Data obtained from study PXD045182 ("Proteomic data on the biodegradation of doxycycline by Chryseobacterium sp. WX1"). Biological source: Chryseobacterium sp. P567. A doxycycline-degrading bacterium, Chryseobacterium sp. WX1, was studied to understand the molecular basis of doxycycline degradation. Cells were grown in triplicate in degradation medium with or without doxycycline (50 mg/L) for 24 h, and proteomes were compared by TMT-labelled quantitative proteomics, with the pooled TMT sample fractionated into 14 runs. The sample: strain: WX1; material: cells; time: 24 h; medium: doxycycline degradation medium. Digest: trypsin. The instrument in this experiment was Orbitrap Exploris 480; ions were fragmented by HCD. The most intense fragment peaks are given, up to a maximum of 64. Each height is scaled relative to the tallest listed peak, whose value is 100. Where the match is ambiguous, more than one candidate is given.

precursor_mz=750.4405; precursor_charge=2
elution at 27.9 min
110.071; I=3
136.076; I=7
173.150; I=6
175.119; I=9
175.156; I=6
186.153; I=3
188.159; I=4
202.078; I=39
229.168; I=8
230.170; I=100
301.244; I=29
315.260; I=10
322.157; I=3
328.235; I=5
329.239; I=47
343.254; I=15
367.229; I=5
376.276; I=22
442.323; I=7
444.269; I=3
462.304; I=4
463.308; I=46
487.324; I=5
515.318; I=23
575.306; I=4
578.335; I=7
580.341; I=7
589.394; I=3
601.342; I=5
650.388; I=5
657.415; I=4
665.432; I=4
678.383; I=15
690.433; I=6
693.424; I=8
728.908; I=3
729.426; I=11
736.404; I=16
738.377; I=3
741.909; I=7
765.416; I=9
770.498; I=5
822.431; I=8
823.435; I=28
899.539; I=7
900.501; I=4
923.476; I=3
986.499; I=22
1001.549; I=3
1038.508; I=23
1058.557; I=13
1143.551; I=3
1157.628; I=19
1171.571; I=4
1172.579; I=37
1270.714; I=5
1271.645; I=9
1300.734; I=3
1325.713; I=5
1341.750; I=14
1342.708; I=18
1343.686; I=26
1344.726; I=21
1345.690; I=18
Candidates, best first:
1) [+229.1629]-IVGTGLEQQVAR (90%)
Monoisotopic mass: 1498.8670 Da; Mass error: -0.4 ppm; Explained intensity: 23%; Bond coverage: 6 of 11; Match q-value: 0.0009; Observed mass: 1498.866 Da; Stretches of unproven order: G3-G5, Q8-A11
Matched peaks: 230.170 [whole tag] | 1157.628 [y11] | 343.254 [b1] | 1058.557 [y10] | 315.260 [a1] | 175.119 [y1] | 899.539 [b7] | 442.323 [b2] | 601.342 [y5] | 770.498 [b6] | 657.415 [b5]